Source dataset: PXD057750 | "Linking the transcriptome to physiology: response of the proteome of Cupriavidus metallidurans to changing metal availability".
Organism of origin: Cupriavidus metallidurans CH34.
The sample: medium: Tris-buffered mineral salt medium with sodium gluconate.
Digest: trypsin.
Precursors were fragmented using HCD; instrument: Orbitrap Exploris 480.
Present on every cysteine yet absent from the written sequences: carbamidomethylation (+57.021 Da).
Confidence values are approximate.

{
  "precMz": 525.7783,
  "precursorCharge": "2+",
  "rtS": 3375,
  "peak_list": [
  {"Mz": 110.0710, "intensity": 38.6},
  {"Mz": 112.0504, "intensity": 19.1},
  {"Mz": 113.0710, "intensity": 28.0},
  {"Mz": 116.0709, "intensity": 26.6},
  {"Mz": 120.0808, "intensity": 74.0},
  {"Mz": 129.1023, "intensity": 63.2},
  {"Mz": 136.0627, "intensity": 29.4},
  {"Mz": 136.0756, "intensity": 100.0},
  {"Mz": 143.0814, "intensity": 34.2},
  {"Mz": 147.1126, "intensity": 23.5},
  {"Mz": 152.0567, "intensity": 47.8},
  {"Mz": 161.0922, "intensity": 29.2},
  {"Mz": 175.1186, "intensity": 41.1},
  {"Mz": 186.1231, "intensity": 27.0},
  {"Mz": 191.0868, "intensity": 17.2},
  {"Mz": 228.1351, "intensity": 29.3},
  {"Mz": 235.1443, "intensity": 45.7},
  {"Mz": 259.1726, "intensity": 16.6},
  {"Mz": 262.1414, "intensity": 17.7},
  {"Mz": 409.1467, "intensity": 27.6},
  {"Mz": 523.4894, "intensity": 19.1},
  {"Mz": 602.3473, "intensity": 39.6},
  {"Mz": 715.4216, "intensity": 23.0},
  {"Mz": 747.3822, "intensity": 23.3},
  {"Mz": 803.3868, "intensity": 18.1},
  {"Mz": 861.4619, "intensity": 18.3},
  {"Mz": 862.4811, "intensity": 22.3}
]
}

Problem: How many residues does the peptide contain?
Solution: The peptide is 10 residues long.

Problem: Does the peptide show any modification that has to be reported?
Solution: Yes. To be listed: oxidation on M3.

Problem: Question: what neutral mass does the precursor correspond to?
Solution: Applying (m/z − 1.00728) × 2 yields 1049.542 Da.

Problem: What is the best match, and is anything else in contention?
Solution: {"STM[Oxidation]IGGLLDK": "99%"}

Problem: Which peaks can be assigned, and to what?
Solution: y1-H2O (129.1023); y1 (147.1126); a2 (161.0922); y2 (262.1414); y6 (602.3473); y7 (715.4216); y8 (862.4811)

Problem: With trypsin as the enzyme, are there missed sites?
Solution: Missed cleavages: none.